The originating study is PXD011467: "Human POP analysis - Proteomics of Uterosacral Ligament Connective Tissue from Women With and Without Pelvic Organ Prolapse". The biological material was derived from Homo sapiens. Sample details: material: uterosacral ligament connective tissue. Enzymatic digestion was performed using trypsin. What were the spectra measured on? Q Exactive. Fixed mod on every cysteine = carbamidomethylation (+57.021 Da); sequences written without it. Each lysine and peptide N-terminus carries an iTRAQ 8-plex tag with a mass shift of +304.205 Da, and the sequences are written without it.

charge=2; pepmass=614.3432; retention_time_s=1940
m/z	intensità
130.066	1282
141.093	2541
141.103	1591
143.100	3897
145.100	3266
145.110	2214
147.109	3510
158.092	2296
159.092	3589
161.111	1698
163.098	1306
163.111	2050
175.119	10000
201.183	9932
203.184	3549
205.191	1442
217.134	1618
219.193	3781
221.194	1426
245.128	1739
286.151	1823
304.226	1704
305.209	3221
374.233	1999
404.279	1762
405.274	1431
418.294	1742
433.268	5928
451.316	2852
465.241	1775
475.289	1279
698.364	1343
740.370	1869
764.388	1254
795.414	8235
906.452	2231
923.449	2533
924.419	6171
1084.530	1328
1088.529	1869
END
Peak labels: [(175.119, "y1 +R"), (698.364, "y5"), (795.414, "y6 +P"), (433.268, "b1 +Q"), (158.092, "y1-NH3"), (286.151, "y2-NH3"), (405.274, "a1")]
Putative peptide: QPFFTQR
Certainty: 0.90
Modified residues: only the fixed ones
Formula: C50[13C]7H86N15[15N]O14
Calculated monoisotopic mass: 1226.6715 Da
Intensity explained: 27%
Bond coverage: 3 of 6
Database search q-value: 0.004
Protein match: Laminin subunit alpha-4 (LAMA4, Q16363)
Residues: 434-440
Measured neutral mass: 1226.672 Da
Stretches of unproven order: F3-Q6